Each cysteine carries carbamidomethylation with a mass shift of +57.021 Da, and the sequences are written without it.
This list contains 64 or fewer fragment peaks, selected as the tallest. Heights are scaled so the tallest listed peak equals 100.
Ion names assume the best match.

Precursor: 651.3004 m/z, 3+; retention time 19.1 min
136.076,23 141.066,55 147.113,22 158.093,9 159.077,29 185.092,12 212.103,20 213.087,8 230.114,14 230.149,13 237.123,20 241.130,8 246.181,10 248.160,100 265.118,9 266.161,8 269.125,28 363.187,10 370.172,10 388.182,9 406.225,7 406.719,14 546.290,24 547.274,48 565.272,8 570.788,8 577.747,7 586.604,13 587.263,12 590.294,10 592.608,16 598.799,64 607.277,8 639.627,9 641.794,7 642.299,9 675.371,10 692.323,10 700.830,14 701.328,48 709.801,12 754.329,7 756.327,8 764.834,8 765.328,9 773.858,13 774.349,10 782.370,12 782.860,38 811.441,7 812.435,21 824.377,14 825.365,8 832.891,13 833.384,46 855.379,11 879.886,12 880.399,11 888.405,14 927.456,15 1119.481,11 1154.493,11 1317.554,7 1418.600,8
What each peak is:
  248.160 y2
  141.066 b2-H2O
  701.328 y12^2+
  547.274 y5
  833.384 y14^2+
  782.860 y13^2+
  159.077 b2
  269.125 b3-H2O
  136.076 imm. Y
  147.113 y1
  812.435 y7
  212.103 internal TQ-H2O
  237.123 internal TY-CO
  927.456 y8
  824.377 y14-H2O^2+
  230.114 internal TQ
  888.405 y15-H2O^2+
  406.719 y7^2+
  230.149 y2-H2O
  773.858 y13-H2O^2+
  185.092 internal PS
  692.323 y12-H2O^2+
  370.172 b4-H2O
  675.371 y6
  774.349 y13-NH3^2+
  363.187 y3
  265.118 internal TY
  388.182 b4
  642.299 y11-H2O^2+ 13C
  266.161 internal HK
  570.788 y10^2+
  641.794 y11-H2O^2+
Best hit: GTQTYTCNVDHKPSN(+0.98)TK
Confidence: 0.99
Modified residues: deamidation on N15 | Molecular formula: C80H126N24O31S | Calculated mass: 1950.8742 Da | Taxon: Homo sapiens

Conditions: Organism(s): Homo sapiens. Sample details: material: serum antibodies; extract: desmoglein affinity column unbound fraction; method: LC-MS/MS, Q Exactive Plus. Fragment ions were generated by HCD.